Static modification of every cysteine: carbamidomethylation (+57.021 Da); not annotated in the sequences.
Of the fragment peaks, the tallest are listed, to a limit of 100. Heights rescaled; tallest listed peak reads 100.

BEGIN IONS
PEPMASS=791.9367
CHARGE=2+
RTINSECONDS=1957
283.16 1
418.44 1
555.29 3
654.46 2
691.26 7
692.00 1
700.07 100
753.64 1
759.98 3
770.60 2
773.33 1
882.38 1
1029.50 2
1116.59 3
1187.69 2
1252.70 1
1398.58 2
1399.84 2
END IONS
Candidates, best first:
* AIPNASFEVVHSLAK [firm]
PTMs: none; Formula: C72H115N19O21; Calculated mass: 1581.8515 Da; Protein match: Asparagine synthetase a, putative (Tb07.27M11.260, Q57WT9); Residues: 65-79
Peak annotations:
555.29: y5
654.46: y6
1029.50: y9
1116.59: y10
1187.69: y11
700.07: y13^2+
1252.70: b12

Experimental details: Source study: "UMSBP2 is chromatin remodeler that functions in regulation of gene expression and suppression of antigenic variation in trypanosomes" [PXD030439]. Sample from Trypanosoma brucei. Conditions of this sample: material: cell lysate; treatment: affinity pull-down with TbUMSBP2 bait; extract: high-salt eluate, SDS-PAGE gel band, tryptic digest. Peptides were generated by digestion with trypsin. Instrument: LTQ Orbitrap (fragmentation by CID). MS2 resolution: low (0.5 m/z tolerance).